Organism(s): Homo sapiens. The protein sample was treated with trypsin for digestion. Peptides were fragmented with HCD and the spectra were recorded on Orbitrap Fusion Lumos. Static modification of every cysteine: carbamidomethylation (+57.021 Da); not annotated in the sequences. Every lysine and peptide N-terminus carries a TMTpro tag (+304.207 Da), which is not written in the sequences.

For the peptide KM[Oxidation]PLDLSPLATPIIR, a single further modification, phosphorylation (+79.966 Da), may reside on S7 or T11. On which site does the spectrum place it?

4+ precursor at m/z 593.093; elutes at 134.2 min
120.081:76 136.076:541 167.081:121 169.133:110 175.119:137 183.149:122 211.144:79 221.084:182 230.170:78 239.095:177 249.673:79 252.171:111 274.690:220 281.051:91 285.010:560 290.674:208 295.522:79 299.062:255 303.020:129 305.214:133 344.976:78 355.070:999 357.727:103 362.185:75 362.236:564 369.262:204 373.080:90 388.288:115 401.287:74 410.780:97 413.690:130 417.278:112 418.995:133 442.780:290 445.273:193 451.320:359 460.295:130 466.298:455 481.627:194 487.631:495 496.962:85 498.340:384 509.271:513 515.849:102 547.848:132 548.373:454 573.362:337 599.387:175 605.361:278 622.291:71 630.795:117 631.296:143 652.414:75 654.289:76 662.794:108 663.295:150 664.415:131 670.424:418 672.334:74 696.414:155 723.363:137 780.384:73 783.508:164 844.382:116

Ion evidence (y5 at 599.387, y6 at 670.424 and y7 at 783.508) fits S7, not T11. Assigned site S7: KM[Oxidation]PLDLS[Phospho]PLATPIIR.

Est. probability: 99%
Labelled peaks: 670.424: y6, 498.340: y4, 442.780: b2²⁺, 605.361: b5²⁺, 369.262: b1²⁺, 599.387: y5, 783.508: y7, 696.414: b7-H3PO4²⁺, 175.119: y1, 305.214: whole tag, 547.848: b4²⁺, 249.673: y4²⁺, 652.414: y6-H2O, 401.287: y3